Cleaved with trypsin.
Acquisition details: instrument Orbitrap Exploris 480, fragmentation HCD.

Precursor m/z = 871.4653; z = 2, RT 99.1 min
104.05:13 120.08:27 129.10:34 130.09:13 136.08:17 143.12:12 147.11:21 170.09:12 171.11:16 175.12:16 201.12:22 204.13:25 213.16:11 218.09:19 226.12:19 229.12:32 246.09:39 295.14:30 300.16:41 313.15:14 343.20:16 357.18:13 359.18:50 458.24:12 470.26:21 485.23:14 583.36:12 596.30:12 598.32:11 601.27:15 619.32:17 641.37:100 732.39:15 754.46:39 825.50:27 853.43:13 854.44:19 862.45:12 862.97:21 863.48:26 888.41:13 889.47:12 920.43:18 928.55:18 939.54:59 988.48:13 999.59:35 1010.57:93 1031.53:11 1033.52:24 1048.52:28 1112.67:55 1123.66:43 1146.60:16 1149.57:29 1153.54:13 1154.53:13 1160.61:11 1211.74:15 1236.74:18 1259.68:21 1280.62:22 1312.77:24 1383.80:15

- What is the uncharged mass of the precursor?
  1740.916 Da, which is the difference m/z − 1.00728 multiplied by 2.

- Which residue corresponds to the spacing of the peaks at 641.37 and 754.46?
  The match is leucine or isoleucine (L/I): gap 113.09, residue mass 113.08.

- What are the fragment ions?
  104.05 M immonium, 175.12 y1, 601.27 b6-H2O, 641.37 y6, 754.46 y7, 825.50 y8, 939.54 y9, 988.48 b10, 1010.57 y10, 1123.66 y11, 1236.74 y12

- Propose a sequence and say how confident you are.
  1. GTMSELLANALPQVAAR 0.99

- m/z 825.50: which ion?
  Peak at m/z 825.50, assigned y8: the last 8 residues (ALPQVAAR), charge 1+.

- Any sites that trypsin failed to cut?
  Missed sites: 0.